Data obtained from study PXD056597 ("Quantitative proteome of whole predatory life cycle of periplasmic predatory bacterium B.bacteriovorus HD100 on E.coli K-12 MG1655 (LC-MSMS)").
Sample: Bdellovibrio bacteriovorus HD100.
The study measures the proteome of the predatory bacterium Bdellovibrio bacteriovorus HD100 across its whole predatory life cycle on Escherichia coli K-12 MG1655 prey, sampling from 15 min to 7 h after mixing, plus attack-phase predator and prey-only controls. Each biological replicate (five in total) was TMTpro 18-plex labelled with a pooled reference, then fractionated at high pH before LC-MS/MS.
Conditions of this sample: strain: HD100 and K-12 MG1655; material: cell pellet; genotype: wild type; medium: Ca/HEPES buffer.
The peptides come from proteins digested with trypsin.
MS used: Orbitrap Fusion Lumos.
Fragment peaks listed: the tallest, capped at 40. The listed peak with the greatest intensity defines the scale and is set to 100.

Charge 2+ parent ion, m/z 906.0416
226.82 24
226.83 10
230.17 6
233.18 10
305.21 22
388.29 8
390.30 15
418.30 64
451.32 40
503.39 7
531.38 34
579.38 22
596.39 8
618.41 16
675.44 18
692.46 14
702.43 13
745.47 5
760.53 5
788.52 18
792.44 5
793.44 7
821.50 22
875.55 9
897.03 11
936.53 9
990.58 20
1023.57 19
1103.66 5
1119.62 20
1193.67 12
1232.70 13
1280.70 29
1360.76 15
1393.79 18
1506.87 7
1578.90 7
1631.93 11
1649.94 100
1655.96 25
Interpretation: [TMTpro]-LISGLSDELQK[TMTpro] (secure, 99%)
Modifications: a TMTpro tag on the N-terminus and a TMTpro tag on K11
Monoisotopic mass: 1810.0697 Da
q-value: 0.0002
Taxon: Bdellovibrio bacteriovorus
Measured neutral mass: 1810.069 Da
Peak assignments:
226.82 24 unassigned
226.83 10 unassigned
230.17 6 unassigned
233.18 10 unassigned
305.21 22 whole tag
388.29 8 unassigned
390.30 15 a(1)
418.30 64 b(1)
451.32 40 y(1)
503.39 7 a(2)
531.38 34 b(2)
579.38 22 y(2)
596.39 8 unassigned
618.41 16 b(3)
675.44 18 b(4)
692.46 14 y(3)
702.43 13 unassigned
745.47 5 unassigned
760.53 5 a(5)
788.52 18 b(5)
792.44 5 unassigned
793.44 7 unassigned
821.50 22 y(4)
875.55 9 b(6)
897.03 11 prec-H2O++
936.53 9 y(5)
990.58 20 b(7)
1023.57 19 y(6)
1103.66 5 unassigned
1119.62 20 b(8)
1193.67 12 y(8)
1232.70 13 b(9)
1280.70 29 y(9)
1360.76 15 b(10)
1393.79 18 y(10)
1506.87 7 unassigned
1578.90 7 unassigned
1631.93 11 unassigned
1649.94 100 unassigned
1655.96 25 unassigned